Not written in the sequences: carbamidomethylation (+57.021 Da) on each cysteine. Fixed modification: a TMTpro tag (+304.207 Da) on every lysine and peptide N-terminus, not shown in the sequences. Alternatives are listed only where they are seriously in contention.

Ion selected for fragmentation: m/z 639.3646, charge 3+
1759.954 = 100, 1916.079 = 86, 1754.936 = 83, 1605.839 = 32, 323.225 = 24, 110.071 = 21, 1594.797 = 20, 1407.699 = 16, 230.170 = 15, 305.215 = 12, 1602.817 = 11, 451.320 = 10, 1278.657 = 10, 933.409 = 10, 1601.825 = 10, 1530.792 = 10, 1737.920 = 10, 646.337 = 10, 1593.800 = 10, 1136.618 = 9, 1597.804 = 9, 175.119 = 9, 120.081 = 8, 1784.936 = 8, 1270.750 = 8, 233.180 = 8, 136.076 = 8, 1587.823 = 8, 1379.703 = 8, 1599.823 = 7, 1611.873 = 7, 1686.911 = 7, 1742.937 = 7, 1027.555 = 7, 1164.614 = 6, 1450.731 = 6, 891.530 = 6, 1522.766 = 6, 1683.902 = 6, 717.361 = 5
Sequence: PEDEEEKK (0.35)
Measured neutral mass: 1915.072 Da
Annotation: 1916.079 [precursor], 305.215 [intact tag], 451.320 [y1], 646.337 [b3], 1270.750 [y5]

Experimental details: The sample under study is from Rattus norvegicus. Conditions of this sample: material: hippocampus; time: young adult (8 weeks old at start); tmt mix: ethanol gavage and water gavage rats; fraction: 14. Proteins were proteolysed with trypsin. Recorded on Q Exactive HF.